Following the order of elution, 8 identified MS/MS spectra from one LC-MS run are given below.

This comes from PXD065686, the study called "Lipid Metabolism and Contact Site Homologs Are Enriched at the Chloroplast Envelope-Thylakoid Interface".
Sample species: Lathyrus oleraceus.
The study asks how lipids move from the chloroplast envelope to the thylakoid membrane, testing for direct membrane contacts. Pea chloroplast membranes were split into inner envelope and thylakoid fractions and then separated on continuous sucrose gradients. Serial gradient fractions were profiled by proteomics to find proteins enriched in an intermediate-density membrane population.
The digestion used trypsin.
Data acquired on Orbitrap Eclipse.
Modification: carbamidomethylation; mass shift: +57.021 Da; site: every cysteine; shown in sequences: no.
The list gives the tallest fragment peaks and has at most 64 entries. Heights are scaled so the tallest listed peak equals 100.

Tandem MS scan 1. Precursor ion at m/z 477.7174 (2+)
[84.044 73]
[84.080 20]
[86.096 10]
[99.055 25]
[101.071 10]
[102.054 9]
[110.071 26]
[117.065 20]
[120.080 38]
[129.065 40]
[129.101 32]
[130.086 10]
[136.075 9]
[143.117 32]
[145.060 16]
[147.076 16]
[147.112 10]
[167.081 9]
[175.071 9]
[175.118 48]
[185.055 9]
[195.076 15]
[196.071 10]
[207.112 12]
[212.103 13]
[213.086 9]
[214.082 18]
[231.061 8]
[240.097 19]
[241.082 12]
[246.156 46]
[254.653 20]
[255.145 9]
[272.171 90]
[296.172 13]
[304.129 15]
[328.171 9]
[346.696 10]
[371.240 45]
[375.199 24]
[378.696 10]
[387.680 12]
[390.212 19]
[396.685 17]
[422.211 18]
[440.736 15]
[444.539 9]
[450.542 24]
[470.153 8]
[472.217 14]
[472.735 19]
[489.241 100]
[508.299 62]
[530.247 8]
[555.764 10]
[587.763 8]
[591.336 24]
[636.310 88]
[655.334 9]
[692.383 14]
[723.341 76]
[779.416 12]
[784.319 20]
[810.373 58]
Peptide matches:
1. GSSSFNEAR | secure, 99%
Precursor mass error: -0.0 ppm
Precursor neutral mass: 953.420 Da
Peak labels:
| m/z | ion |
|---|---|
| 175.118 | y1 |
| 246.156 | y2 |
| 375.199 | y3 |
| 489.241 | y4 |
| 636.310 | y5 |
| 723.341 | y6 |
| 810.373 | y7 |
| 145.060 | b2 |
| 472.217 | y4-NH3 |
| 396.685 | y7-H2O 2+ |
| 214.082 | b3-H2O |
| 117.065 | a2 |
| 84.044 | imm. E-H2O |
| 102.054 | imm. E |
| 120.080 | imm. F |

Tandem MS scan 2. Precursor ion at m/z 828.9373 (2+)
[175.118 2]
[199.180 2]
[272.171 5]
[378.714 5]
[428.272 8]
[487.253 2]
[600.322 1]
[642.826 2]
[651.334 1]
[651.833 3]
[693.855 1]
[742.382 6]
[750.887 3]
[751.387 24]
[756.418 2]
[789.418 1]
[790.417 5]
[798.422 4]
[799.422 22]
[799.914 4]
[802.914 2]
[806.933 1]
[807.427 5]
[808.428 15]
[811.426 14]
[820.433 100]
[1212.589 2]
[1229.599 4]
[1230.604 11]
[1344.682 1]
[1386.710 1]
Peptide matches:
1. LIESLETDRGDRPR | probable, 90%
Precursor mass error: +0.6 ppm
Precursor neutral mass: 1655.860 Da
Peak labels:
| m/z | ion |
|---|---|
| 175.118 | y1 |
| 272.171 | y2 |
| 428.272 | y3 |
| 600.322 | y5 |
| 756.418 | y6 |
| 651.334 | y11 2+ |
| 1229.599 | b11 |
| 642.826 | y11-NH3 2+ |
| 1212.589 | b11-NH3 |
| 199.180 | a2 |
| 820.433 | prec-NH3 2+ |

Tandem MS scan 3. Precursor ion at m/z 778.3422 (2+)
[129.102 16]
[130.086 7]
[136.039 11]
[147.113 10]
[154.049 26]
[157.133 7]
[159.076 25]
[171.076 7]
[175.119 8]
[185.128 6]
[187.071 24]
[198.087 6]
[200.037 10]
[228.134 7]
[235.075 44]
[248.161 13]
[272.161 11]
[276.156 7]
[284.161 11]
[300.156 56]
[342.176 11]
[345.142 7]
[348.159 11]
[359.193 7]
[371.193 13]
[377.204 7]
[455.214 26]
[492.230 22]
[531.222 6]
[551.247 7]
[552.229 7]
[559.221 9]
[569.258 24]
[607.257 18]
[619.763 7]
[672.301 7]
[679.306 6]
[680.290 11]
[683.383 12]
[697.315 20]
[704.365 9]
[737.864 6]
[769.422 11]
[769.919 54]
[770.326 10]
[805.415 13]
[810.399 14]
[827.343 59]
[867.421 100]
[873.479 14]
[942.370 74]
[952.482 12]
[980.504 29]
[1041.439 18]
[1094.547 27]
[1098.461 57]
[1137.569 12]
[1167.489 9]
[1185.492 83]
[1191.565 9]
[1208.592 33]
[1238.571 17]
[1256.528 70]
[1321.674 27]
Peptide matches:
1. DAIASGVDGYDDETK | secure, 99%
Precursor mass error: +0.8 ppm
Precursor neutral mass: 1554.670 Da
Peak labels:
| m/z | ion |
|---|---|
| 147.113 | y1 |
| 248.161 | y2 |
| 377.204 | y3 |
| 492.230 | y4 |
| 607.257 | y5 |
| 770.326 | y6 |
| 827.343 | y7 |
| 942.370 | y8 |
| 1041.439 | y9 |
| 1098.461 | y10 |
| 1185.492 | y11 |
| 1256.528 | y12 |
| 187.071 | b2 |
| 300.156 | b3 |
| 371.193 | b4 |
| 129.102 | y1-H2O |
| 130.086 | y1-NH3 |
| 359.193 | y3-H2O |
| 1167.489 | y11-H2O |
| 619.763 | y12-H2O 2+ |
| 159.076 | a2 |
| 272.161 | a3 |
| 157.133 | int AI-CO |
| 185.128 | int AI |

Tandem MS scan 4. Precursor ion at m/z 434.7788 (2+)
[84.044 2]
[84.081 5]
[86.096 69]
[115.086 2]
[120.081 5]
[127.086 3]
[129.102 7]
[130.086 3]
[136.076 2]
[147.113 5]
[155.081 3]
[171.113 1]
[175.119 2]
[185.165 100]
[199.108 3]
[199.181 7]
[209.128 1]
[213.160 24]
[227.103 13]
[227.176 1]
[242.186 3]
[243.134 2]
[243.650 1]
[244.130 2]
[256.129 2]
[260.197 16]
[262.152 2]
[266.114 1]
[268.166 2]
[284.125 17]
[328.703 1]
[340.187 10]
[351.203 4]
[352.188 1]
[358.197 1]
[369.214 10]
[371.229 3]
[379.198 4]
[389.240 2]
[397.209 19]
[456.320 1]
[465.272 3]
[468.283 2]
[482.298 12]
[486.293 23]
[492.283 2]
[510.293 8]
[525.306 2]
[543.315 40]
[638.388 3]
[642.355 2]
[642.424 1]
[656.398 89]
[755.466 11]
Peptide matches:
1. LVLGPELK | secure, 99%
Precursor mass error: +0.1 ppm
Precursor neutral mass: 867.543 Da
Peak labels:
| m/z | ion |
|---|---|
| 147.113 | y1 |
| 260.197 | y2 |
| 389.240 | y3 |
| 486.293 | y4 |
| 243.650 | y4 2+ |
| 543.315 | y5 |
| 656.398 | y6 |
| 328.703 | y6 2+ |
| 755.466 | y7 |
| 213.160 | b2 |
| 129.102 | y1-H2O |
| 130.086 | y1-NH3 |
| 242.186 | y2-H2O |
| 371.229 | y3-H2O |
| 468.283 | y4-H2O |
| 525.306 | y5-H2O |
| 638.388 | y6-H2O |
| 185.165 | a2 |
| 127.086 | int GP-CO |
| 155.081 | int GP |
| 171.113 | int LG |
| 199.108 | int PE-CO |
| 227.103 | int PE |
| 243.134 | int EL |
| 266.114 | int GPE-H2O |
| 268.166 | int LGP |
| 284.125 | int GPE |
| 340.187 | int PEL |
| 397.209 | int LGPE |
| 84.044 | imm. E-H2O |
| 84.081 | imm. K-NH3 |
| 86.096 | imm. L/I |

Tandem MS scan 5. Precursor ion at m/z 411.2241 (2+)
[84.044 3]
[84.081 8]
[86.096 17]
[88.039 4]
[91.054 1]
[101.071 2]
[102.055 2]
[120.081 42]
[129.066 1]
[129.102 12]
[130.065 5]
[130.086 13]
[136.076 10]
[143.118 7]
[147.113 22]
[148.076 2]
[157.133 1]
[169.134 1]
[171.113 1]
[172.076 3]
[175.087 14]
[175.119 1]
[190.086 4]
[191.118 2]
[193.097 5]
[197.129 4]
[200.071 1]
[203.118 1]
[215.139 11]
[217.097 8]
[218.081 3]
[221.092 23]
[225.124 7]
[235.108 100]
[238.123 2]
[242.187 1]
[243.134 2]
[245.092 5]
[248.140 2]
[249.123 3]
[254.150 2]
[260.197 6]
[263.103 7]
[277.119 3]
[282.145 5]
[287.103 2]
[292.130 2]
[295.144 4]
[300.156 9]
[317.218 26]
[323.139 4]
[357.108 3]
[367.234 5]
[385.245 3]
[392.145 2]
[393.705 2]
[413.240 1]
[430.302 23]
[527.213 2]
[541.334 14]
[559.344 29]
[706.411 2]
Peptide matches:
1. DFEIGIK | secure, 99%
Precursor mass error: +0.7 ppm
Precursor neutral mass: 820.434 Da
Peak labels:
| m/z | ion |
|---|---|
| 147.113 | y1 |
| 260.197 | y2 |
| 317.218 | y3 |
| 430.302 | y4 |
| 559.344 | y5 |
| 706.411 | y6 |
| 263.103 | b2 |
| 392.145 | b3 |
| 129.102 | y1-H2O |
| 130.086 | y1-NH3 |
| 242.187 | y2-H2O |
| 541.334 | y5-H2O |
| 245.092 | b2-H2O |
| 88.039 | a1 |
| 235.108 | a2 |
| 143.118 | int IG-CO |
| 171.113 | int IG |
| 215.139 | int EI-CO |
| 225.124 | int EI-H2O |
| 243.134 | int EI |
| 249.123 | int FE-CO |
| 277.119 | int FE |
| 282.145 | int EIG-H2O |
| 300.156 | int EIG |
| 413.240 | int EIGI |
| 84.044 | imm. E-H2O |
| 84.081 | imm. K-NH3 |
| 86.096 | imm. L/I |
| 102.055 | imm. E |
| 120.081 | imm. F |

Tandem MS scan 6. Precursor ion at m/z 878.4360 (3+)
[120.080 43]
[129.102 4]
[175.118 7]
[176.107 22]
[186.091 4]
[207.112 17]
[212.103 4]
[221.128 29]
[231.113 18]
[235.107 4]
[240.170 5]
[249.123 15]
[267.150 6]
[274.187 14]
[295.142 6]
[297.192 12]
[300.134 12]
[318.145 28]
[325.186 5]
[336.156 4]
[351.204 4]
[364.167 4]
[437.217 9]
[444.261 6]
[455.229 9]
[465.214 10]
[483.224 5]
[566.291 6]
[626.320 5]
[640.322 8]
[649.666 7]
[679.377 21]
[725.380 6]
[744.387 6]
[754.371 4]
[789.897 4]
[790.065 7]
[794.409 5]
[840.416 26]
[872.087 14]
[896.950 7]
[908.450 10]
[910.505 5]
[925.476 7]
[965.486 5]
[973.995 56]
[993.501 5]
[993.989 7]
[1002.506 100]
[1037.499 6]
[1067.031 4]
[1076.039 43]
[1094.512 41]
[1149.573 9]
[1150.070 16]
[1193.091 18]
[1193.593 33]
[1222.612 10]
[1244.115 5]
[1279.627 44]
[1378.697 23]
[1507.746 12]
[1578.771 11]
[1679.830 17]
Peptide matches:
1. FTSFFGPGITAEVGKGENDLYEVR | secure, 99%
Precursor mass error: +2.0 ppm
Precursor neutral mass: 2632.286 Da
Peak labels:
| m/z | ion |
|---|---|
| 175.118 | y1 |
| 274.187 | y2 |
| 566.291 | y4 |
| 679.377 | y5 |
| 794.409 | y6 |
| 908.450 | y7 |
| 1037.499 | y8 |
| 1094.512 | y9 |
| 1222.612 | y10 |
| 1279.627 | y11 |
| 640.322 | y11 2+ |
| 1378.697 | y12 |
| 1507.746 | y13 |
| 754.371 | y13 2+ |
| 1578.771 | y14 |
| 789.897 | y14 2+ |
| 1679.830 | y15 |
| 840.416 | y15 2+ |
| 896.950 | y16 2+ |
| 925.476 | y17 2+ |
| 973.995 | y18 2+ |
| 1002.506 | y19 2+ |
| 1076.039 | y20 2+ |
| 1149.573 | y21 2+ |
| 1193.091 | y22 2+ |
| 249.123 | b2 |
| 336.156 | b3 |
| 483.224 | b4 |
| 965.486 | y18-NH3 2+ |
| 993.501 | y19-H2O 2+ |
| 993.989 | y19-NH3 2+ |
| 1067.031 | y20-H2O 2+ |
| 231.113 | b2-H2O |
| 318.145 | b3-H2O |
| 465.214 | b4-H2O |
| 221.128 | a2 |
| 455.229 | a4 |
| 207.112 | int SF-CO |
| 212.103 | int GPG |
| 235.107 | int SF |
| 267.150 | int FF-CO |
| 295.142 | int FF |
| 325.186 | int GPGI |
| 120.080 | imm. F |
| 1150.070 | y21 2+ isotope |
| 1193.593 | y22 2+ isotope |

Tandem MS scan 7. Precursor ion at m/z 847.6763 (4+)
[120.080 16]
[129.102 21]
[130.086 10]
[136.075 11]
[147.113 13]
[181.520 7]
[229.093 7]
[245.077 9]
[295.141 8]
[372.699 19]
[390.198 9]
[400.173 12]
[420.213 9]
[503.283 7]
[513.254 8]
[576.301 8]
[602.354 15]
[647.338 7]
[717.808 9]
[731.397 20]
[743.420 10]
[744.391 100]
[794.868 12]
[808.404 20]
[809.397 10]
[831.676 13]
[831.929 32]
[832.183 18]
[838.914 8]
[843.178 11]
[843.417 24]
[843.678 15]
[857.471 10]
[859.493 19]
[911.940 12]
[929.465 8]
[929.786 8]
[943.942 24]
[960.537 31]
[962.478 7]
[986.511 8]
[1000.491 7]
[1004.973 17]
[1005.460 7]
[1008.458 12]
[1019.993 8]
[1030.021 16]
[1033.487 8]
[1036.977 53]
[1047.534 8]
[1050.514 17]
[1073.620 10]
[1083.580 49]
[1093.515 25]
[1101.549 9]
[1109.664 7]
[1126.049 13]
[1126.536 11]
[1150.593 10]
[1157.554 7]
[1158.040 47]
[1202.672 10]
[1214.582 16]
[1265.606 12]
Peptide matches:
1. RPIYYDEGTRPM(ox)LYDEGLEITKEVLNEK | probable, 90%
Precursor mass error: +1.7 ppm
Precursor neutral mass: 3386.676 Da
Peak labels:
| m/z | ion |
|---|---|
| 147.113 | y1 |
| 390.198 | y3 |
| 503.283 | y4 |
| 602.354 | y5 |
| 731.397 | y6 |
| 859.493 | y7 |
| 960.537 | y8 |
| 1073.620 | y9 |
| 1202.672 | y10 |
| 808.404 | b6 |
| 943.942 | b15 2+ |
| 1008.458 | b16 2+ |
| 1036.977 | b17 2+ |
| 1093.515 | b18 2+ |
| 1158.040 | b19 2+ |
| 1214.582 | b20 2+ |
| 929.465 | b23 3+ |
| 962.478 | b24 3+ |
| 129.102 | y1-H2O |
| 130.086 | y1-NH3 |
| 831.676 | prec-CH4SO 4+ |
| 843.178 | prec-H2O 4+ |
| 843.417 | prec-NH3 4+ |
| 245.077 | int DE |
| 136.075 | imm. Y |
| 831.929 | prec-CH4SO 4+ isotope |
| 832.183 | prec-CH4SO 4+ 2nd isotope |

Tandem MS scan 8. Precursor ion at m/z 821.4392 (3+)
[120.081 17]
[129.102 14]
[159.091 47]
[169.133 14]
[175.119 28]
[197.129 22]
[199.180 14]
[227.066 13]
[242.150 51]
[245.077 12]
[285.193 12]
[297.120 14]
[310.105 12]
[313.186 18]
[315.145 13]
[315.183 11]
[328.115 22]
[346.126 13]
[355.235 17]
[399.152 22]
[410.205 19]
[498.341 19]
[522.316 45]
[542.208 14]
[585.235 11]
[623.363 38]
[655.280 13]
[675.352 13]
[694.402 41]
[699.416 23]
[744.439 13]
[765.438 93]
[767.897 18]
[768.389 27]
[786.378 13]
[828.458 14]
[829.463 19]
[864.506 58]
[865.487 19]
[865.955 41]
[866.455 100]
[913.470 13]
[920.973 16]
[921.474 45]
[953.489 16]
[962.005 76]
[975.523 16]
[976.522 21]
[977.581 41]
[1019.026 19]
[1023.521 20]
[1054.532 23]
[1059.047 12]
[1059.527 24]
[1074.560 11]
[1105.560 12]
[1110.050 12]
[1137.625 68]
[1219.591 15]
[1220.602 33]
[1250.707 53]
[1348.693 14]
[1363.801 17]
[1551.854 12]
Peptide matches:
1. GALIANPNCSTIICLVAATPLHR | secure, 99%
Precursor mass error: +1.0 ppm
Precursor neutral mass: 2461.296 Da
Peak labels:
| m/z | ion |
|---|---|
| 175.119 | y1 |
| 522.316 | y4 |
| 623.363 | y5 |
| 694.402 | y6 |
| 765.438 | y7 |
| 864.506 | y8 |
| 977.581 | y9 |
| 1137.625 | y10 |
| 1250.707 | y11 |
| 1363.801 | y12 |
| 1551.854 | y14 |
| 913.470 | y16 2+ |
| 962.005 | y17 2+ |
| 1019.026 | y18 2+ |
| 1054.532 | y19 2+ |
| 242.150 | b3 |
| 355.235 | b4 |
| 953.489 | y17-NH3 2+ |
Probable co-eluting peptide: EDTAWQPVWKDEFESNPLLR [z=3] - b2 245.077, b3 346.126, y4 498.341, y6 699.416, y7 828.458, y8 975.523, y10 1219.591